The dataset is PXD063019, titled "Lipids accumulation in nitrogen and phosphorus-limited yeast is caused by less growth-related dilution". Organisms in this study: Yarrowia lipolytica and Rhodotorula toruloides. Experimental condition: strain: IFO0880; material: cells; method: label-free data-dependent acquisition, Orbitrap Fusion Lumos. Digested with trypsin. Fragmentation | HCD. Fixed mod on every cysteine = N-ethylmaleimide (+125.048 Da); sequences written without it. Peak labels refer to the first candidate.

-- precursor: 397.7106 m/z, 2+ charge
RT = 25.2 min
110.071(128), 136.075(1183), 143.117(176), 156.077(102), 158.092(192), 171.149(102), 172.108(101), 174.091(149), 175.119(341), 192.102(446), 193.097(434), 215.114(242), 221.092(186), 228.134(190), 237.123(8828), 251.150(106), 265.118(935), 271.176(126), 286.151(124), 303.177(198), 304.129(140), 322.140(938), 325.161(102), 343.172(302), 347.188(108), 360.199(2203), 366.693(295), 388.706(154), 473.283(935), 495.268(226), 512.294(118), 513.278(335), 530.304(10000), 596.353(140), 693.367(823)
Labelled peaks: [(175.12, "y1 +R"), (303.18, "y3 +AG"), (360.20, "y4 +G"), (473.28, "y5 +L"), (530.30, "y6 +G"), (693.37, "y7 +Y"), (347.19, "y7^2+"), (265.12, "b2 +TY"), (322.14, "b3 +G"), (158.09, "y1-NH3"), (215.11, "y2-NH3"), (286.15, "y3-NH3"), (343.17, "y4-NH3"), (513.28, "y6-NH3"), (304.13, "b3-H2O"), (237.12, "a2"), (388.71, "precursor-H2O^2+"), (193.10, "internal-YG-CO"), (221.09, "internal-YG"), (228.13, "internal-GLG"), (136.08, "imm. Y")]
Call: TYGLGAGR 99%
PTMs: none
Molecular formula: C34H55N11O11
Calculated mass: 793.4083 Da
Mass error: -2.0 ppm
Precursor neutral mass: 793.407 Da